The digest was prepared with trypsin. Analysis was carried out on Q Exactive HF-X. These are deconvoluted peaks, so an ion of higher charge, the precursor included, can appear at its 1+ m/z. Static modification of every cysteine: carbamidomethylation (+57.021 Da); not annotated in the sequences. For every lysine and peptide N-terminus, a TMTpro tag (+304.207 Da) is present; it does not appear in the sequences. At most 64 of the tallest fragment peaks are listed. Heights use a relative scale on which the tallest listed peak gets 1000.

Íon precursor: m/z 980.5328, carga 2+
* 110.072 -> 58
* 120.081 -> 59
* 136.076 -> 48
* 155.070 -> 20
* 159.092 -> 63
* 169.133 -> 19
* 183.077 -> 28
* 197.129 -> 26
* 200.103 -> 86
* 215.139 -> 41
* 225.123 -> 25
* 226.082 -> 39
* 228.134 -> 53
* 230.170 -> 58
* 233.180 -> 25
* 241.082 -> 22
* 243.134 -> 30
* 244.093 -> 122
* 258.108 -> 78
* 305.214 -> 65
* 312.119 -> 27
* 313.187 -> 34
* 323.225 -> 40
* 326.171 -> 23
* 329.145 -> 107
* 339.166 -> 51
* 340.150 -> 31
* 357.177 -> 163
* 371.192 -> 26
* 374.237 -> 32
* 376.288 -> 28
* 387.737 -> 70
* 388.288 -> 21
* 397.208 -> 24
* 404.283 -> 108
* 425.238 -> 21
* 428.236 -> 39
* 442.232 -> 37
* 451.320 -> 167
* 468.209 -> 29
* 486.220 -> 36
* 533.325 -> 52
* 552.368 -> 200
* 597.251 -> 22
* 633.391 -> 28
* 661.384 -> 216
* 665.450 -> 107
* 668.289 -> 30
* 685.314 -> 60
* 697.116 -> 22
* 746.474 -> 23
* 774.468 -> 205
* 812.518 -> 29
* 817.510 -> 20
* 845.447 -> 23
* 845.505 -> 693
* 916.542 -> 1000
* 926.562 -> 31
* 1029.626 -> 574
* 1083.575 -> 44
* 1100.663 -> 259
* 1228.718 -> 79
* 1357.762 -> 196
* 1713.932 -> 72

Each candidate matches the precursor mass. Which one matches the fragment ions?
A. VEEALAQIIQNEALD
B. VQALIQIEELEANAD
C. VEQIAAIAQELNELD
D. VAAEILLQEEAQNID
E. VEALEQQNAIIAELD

Option C, VEQIAAIAQELNELD.

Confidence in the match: firm
Peak identities: 200.103 -> internal-AQ, 215.139 -> internal-EL-CO, 225.123 -> internal-EL-H2O, 226.082 -> internal-NE-H2O, 228.134 -> internal-LN, 243.134 -> internal-EL, 244.093 -> internal-NE, 258.108 -> internal-EQ, 305.214 -> whole tag, 313.187 -> internal-QIA, 329.145 -> internal-AQE, 339.166 -> internal-ELN-H2O, 357.177 -> internal-ELN, 371.192 -> internal-EQI, 376.288 -> a1+, 404.283 -> b1+, 442.232 -> internal-EQIA, 486.220 -> internal-ELNE, 533.325 -> b2+, 633.391 -> a3+, 661.384 -> b3+, 746.474 -> a4+, 774.468 -> b4+, 817.510 -> a5+, 845.505 -> b5+, 916.542 -> b6+, 1029.626 -> b7+, 1100.663 -> b8+, 1228.718 -> b9+, 1357.762 -> b10+, 1713.932 -> b13+